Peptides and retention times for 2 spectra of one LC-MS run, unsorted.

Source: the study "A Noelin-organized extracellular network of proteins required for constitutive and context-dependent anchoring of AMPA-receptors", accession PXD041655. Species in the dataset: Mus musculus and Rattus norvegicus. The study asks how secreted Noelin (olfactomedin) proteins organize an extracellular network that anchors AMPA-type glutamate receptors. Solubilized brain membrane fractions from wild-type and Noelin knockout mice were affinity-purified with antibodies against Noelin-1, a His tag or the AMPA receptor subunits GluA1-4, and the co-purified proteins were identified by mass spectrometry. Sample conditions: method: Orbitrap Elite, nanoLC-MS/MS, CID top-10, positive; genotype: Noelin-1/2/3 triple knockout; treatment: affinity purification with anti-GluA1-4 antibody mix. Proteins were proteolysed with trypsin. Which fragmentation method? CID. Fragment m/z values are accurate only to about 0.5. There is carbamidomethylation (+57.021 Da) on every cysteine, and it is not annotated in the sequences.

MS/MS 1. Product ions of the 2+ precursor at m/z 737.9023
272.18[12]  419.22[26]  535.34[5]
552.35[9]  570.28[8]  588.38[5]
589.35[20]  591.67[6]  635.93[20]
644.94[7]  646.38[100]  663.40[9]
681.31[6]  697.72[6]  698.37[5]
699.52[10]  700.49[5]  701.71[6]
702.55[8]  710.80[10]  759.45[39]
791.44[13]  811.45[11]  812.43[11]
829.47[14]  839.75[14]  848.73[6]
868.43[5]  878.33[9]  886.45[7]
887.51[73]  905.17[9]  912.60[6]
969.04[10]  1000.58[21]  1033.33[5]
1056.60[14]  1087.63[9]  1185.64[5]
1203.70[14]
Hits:
1) VSSNSIQIGGLFPR (99%)
Peaks accounted for:
y2: 272.18
y3: 419.22
y10-H2O(2+): 535.34
b6-H2O: 570.28
b6: 588.38
y5: 589.35
y12-H2O(2+): 635.93
y12(2+): 644.94
y6: 646.38
b7-H2O: 698.37
y7: 759.45
b8-H2O: 811.45
b8-NH3: 812.43
b8: 829.47
b9-H2O: 868.43
b9: 886.45
y8: 887.51
y9: 1000.58
b11: 1056.60
y10: 1087.63
b12-H2O: 1185.64
b12: 1203.70
tR = 61.0 min

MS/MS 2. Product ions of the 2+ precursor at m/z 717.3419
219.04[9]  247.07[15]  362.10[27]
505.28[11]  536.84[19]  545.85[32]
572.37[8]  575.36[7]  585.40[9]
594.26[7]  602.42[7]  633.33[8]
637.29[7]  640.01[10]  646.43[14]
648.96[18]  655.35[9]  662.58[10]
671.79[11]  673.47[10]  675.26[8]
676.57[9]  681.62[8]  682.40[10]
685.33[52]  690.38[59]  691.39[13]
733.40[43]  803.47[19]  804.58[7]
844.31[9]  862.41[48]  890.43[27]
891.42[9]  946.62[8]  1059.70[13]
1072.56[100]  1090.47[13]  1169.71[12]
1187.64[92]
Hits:
1) M(ox)VS(fo)PIESAEDLAK (90%)
Peaks accounted for:
a2: 219.04
b2: 247.07
b3: 362.10
y10(2+): 536.84
b5: 572.37
y5: 575.36
y11-H2O(2+): 585.40
y11(2+): 594.26
y6: 646.43
y7: 733.40
y8: 862.41
y10: 1072.56
y11: 1187.64
tR = 50.0 min